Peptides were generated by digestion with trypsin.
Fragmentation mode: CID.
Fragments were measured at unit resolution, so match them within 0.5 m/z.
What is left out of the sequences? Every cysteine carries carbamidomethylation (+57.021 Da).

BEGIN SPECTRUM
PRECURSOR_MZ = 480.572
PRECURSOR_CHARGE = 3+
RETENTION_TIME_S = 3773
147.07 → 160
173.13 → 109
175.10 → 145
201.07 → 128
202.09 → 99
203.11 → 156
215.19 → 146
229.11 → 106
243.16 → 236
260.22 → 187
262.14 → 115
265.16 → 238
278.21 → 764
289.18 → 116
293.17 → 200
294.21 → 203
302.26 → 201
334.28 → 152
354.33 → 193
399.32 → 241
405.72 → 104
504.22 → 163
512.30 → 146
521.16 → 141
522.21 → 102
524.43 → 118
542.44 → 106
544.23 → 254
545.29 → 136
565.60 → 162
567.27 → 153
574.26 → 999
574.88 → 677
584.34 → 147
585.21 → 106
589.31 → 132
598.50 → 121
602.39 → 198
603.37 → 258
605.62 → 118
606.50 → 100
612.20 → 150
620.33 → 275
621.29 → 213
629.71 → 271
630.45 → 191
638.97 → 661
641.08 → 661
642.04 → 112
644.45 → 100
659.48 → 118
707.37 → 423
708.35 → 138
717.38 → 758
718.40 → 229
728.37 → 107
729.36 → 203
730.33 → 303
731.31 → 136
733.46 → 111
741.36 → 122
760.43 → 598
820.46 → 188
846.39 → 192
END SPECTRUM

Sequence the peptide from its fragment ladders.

The precursor appears at m/z 480.572 with charge 3+; its neutral mass is 1438.694 Da.

y ions: C-terminus first, starting mass water plus a proton (19.018):
y1 147.07: +128.05 = K/Q
y2 294.21: +147.14 = maybe F, or M(+15.99)
y4 544.23: +250.02 = maybe H + L/I, or S + Y; order not shown
y5 707.37: +163.14 = Y
y6 820.46: +113.09 = L/I
From the last y ion to the intact peptide (MH+): 619.24 = residues not identified by this step

Starting from a proton (1.007), the b series reads from the N-terminus:
b2 293.17: +292.16 = maybe E + Y; order not shown
b4 521.16: +227.99 = maybe D + L/I, or E + V, or M + P, or N + N; order not shown
b5 620.33: +99.17 = V
b6 733.46: +113.13 = L/I

Combined: (292.16 Da)(227.99 Da)VLY(250.02 Da)(147.14 Da)(K/Q). These steps give only the mass of each gap. Any L could be I.

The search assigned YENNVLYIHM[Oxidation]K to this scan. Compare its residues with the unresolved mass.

292.16: YE, 292.106 by calculation
227.99: NN, 228.086 by calculation
250.02: IH, 250.143 by calculation
147.14: M[Oxidation], 147.035 by calculation
The whole peptide comes to 1438.691 Da, against 1438.694 measured.

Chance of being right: 99%
Peak labels: 147.07: y1 +K | 294.21: y2 +M[Oxidation] | 544.23: y4 +IH | 707.37: y5 +Y | 354.33: y5++ | 820.46: y6 +L | 638.97: y10++ | 293.17: b2 +YE | 521.16: b4 +NN | 620.33: b5 +V | 733.46: b6 +L | 504.22: b4-NH3 | 265.16: a2 | 574.26: y9++ or b9++ | 708.35: y5 iso1